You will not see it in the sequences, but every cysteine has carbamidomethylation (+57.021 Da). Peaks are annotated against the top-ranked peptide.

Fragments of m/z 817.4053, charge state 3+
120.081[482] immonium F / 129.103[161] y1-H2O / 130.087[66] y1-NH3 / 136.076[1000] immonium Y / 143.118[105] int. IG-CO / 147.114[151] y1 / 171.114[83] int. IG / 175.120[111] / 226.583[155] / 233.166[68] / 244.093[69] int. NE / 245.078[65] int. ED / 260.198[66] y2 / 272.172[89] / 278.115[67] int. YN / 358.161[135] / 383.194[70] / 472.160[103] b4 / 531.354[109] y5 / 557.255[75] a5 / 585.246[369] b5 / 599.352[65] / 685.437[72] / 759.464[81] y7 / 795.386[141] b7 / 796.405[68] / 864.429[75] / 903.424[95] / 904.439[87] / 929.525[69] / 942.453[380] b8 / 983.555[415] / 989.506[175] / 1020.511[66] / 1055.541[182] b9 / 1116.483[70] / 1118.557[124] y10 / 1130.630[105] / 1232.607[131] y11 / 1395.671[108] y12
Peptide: SCSHIPLFIYNEDN[+0.9840]DIGTIIK (95%)
Mods: deamidation on N14
Elemental formula: C109H168N26O36S
Calculated mass: 2449.1835 Da
Error: +4.3 ppm
Matched intensity: 67%
Bond coverage: 11 of 20
Protein: Rhodanese-like domain-containing protein 9, chloroplastic (STR9, O48529)
Protein positions: 84-104
Organism: Arabidopsis thaliana
Observed mass: 2449.194 Da
Residues whose order the peaks leave open: S1-H4, P6-L7, E12-N14, D15-I16, G17-I19

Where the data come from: Origin (species): Arabidopsis thaliana. Experimental condition: strain: Col-0; genotype: wild type; treatment: 15N metabolic labelling. Proteins were proteolysed with trypsin. Recorded with HCD fragmentation (instrument: Orbitrap Exploris 240).